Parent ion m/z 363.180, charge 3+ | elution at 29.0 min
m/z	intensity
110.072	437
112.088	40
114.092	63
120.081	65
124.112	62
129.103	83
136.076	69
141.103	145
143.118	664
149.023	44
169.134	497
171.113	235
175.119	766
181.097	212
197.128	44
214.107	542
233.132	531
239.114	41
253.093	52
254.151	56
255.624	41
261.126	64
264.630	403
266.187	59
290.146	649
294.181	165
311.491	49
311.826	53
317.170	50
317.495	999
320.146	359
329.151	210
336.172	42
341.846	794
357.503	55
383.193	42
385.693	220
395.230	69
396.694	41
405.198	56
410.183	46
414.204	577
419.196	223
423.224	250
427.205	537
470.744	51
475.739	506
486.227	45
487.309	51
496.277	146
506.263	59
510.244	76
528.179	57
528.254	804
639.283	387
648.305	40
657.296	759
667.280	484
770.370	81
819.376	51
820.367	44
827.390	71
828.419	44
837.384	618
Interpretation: M[Oxidation]LGLETHDR [0.99]
PTMs: oxidation on M1 | Formula: C44H74N14O16S | Calculated mass: 1086.5128 Da | Matched intensity: 64% | Protein: COP9 signalosome complex subunit 5 (COPS5, Q92905) | Taxon: Homo sapiens | Neutral mass: 1086.518 Da | Stretches of unproven order: none
Peak identities:
175.119 → y1
290.146 → y2
427.205 → y3
214.107 → y3(2+)
528.254 → y4
264.630 → y4(2+)
657.296 → y5
329.151 → y5(2+)
385.693 → y6(2+)
414.204 → y7(2+)
470.744 → y8(2+)
261.126 → b2
410.183 → y3-NH3
510.244 → y4-H2O
255.624 → y4-H2O(2+)
639.283 → y5-H2O
320.146 → y5-H2O(2+)
405.198 → y7-H2O(2+)
197.128 → b2-CH4SO
254.151 → b3-CH4SO
496.277 → b5-CH4SO
233.132 → a2
341.846 → p-CH4SO(3+)
357.503 → p-NH3(3+)
143.118 → int(LG-CO)
171.113 → int(LG)
239.114 → int(TH)
253.093 → int(HD)
110.072 → imm(H)
112.088 → imm(R-NH3)

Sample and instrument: Origin (species): Homo sapiens. Acquired with HCD fragmentation.